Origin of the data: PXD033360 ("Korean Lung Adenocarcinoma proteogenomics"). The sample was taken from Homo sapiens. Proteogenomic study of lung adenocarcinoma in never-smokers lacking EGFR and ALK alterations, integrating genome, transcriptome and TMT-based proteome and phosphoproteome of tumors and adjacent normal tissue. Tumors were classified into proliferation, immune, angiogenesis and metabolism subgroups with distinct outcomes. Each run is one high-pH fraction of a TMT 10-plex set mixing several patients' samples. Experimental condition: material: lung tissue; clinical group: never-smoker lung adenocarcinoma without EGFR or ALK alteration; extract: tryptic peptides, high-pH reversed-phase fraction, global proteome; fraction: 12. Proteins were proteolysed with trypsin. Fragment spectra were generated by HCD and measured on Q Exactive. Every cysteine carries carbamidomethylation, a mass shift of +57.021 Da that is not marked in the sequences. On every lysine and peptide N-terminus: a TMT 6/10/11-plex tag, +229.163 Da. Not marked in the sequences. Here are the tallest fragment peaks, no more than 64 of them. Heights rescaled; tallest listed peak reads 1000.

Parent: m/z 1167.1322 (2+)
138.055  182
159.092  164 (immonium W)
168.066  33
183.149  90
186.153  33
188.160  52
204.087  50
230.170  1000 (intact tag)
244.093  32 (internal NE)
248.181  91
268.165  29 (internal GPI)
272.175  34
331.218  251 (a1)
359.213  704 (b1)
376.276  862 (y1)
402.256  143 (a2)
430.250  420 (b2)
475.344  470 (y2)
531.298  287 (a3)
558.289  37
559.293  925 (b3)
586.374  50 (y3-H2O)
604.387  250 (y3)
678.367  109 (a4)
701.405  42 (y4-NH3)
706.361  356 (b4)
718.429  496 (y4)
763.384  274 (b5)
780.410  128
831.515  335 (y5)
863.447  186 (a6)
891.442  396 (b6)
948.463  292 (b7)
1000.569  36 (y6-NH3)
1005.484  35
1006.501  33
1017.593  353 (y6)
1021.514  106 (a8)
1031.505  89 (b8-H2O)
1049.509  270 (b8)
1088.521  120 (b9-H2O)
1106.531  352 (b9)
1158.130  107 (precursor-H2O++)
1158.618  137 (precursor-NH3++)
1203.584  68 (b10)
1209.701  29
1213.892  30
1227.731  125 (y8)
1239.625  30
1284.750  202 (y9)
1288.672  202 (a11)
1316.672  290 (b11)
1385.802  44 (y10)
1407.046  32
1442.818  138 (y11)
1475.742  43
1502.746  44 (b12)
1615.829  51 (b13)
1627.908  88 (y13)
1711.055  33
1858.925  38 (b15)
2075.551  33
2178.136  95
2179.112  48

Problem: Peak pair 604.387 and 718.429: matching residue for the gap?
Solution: They sit 114.042 apart, and that matches asparagine (N) (residue mass 114.043).

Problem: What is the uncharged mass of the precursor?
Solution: In daltons, 2332.250, from (m/z − 1.00728) × 2.

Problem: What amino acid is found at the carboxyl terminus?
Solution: It is lysine (K).

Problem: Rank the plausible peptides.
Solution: EAEFGQGTGPIWLNEVK, probability 99%

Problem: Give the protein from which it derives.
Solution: Scavenger receptor cysteine-rich type 1 protein M130 (CD163, Q86VB7), residues 981 to 997.

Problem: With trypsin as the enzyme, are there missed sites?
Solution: No missed cleavages.

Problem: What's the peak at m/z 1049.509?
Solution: It is b8 at m/z 1049.509: the first 8 residues (EAEFGQGT), charge 1+.

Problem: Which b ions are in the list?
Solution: b1, b2, b3, b4, b5, b6, b7, b8, b9, b10, b11, b12, b13 and b15.